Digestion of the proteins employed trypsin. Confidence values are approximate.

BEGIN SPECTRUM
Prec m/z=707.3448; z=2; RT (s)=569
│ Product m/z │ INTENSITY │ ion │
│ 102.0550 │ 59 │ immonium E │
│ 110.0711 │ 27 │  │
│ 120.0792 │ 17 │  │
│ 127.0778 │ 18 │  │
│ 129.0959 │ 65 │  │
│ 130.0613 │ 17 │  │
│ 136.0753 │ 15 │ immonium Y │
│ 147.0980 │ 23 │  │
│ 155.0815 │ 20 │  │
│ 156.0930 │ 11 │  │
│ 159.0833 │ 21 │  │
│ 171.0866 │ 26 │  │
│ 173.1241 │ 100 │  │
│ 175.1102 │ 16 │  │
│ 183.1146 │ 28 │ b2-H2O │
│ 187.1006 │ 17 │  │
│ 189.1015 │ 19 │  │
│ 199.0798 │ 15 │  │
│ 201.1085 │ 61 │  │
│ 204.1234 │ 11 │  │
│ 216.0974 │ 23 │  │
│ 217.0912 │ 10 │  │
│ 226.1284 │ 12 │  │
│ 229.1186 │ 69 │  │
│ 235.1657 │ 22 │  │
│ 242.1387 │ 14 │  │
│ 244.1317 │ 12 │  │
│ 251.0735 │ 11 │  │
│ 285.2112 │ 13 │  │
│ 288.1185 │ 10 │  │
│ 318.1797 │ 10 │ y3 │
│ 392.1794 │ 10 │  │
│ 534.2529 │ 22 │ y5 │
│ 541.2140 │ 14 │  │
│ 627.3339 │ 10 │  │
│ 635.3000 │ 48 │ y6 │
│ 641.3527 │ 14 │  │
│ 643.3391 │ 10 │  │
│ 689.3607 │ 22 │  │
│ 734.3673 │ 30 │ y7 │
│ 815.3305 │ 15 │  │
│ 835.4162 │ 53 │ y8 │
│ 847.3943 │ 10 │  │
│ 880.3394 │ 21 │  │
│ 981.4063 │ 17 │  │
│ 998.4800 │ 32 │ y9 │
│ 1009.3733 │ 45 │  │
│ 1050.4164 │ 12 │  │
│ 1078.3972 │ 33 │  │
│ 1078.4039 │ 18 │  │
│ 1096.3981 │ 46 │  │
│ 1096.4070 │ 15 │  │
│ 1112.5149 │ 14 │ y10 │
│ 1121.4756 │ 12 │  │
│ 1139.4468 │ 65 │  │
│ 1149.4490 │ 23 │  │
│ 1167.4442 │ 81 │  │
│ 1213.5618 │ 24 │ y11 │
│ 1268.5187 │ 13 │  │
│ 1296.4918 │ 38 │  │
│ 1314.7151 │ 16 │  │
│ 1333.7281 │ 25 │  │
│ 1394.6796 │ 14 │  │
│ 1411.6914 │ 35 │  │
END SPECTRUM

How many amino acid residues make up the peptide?
Number of residues: 13.

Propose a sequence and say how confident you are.
SITNYTVTSENGK
Confidence: very strong

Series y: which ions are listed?
y3, y5, y6, y7, y8, y9, y10 and y11.

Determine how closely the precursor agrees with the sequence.
The error is -2.3 ppm, given a calculated m/z of 707.3464.

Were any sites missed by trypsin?
Missed sites: 0.

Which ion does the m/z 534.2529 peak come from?
The peak at m/z 534.2529 comes from y5, that is, the last 5 residues (SENGK), charge 1+.